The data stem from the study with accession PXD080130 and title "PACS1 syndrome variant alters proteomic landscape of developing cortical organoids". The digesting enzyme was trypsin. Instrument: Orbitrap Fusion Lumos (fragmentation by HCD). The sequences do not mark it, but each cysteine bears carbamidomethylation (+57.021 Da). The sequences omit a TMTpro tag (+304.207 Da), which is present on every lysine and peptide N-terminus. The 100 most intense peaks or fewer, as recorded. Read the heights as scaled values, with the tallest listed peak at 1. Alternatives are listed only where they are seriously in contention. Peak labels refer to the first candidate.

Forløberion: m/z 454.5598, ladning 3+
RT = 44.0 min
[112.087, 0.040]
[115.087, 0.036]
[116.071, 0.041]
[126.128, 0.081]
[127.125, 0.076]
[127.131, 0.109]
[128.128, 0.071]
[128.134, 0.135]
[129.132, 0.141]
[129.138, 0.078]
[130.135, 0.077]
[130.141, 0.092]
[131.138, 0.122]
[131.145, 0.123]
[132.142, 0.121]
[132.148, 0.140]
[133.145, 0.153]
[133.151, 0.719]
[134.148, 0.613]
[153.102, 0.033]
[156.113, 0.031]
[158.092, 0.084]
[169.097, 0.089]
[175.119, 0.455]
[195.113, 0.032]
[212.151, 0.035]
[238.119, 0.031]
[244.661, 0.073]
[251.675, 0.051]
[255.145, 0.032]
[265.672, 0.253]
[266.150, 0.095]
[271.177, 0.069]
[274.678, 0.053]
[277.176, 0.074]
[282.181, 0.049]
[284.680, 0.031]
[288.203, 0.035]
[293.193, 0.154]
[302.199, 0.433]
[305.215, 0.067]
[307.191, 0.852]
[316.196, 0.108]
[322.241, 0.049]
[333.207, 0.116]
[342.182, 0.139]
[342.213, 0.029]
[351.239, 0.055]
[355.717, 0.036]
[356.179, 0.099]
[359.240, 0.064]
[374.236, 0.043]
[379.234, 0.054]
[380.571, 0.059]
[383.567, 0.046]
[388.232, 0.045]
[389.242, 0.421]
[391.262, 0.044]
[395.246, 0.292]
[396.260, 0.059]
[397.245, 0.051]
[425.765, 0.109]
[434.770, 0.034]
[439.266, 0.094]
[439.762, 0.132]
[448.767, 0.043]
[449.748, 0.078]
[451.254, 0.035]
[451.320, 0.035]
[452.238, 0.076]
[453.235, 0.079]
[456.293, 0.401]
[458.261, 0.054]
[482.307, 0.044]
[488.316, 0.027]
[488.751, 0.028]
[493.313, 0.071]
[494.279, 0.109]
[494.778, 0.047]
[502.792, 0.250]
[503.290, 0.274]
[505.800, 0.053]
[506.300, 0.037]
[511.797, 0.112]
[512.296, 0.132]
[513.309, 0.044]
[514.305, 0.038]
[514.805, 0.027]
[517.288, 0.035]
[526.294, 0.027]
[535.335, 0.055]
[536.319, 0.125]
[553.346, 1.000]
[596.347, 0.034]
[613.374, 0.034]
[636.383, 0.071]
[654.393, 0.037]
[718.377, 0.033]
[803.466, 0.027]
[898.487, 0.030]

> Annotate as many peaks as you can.
112.09 imm. R-NH3 | 126.13 reporter | 127.13 reporter | 127.13 reporter | 128.13 reporter | 128.13 reporter | 129.13 reporter | 129.14 reporter | 130.14 reporter | 130.14 reporter | 131.14 reporter | 131.15 reporter | 132.14 reporter | 132.15 reporter | 133.15 reporter | 133.15 reporter | 134.15 reporter | 158.09 y1-NH3 | 175.12 y1 | 265.67 b2-H3PO4++ | 266.15 internal PPA | 271.18 y2-NH3 | 277.18 y5++ | 282.18 internal PAI | 288.20 y2 | 305.22 whole tag | 342.21 y3-NH3 | 356.18 b3-H3PO4++ | 359.24 y3 | 379.23 internal PPAI | 439.27 y4-NH3 | 456.29 y4 | 488.75 b6-H3PO4++ | 536.32 y5-NH3 | 553.35 y5 | 636.38 y6-H3PO4

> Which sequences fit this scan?
S(ph)RT(ph)PPAIR, high

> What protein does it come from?
Serine/arginine repetitive matrix protein 2 (SRRM2, Q9UQ35), residues 2020 to 2027.

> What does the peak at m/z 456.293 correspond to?
That's y4 at m/z 456.293, in other words the last 4 residues (PAIR), charge 1+.

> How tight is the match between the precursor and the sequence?
Taking 454.5603 as the calculated m/z, the error equals -1.1 ppm.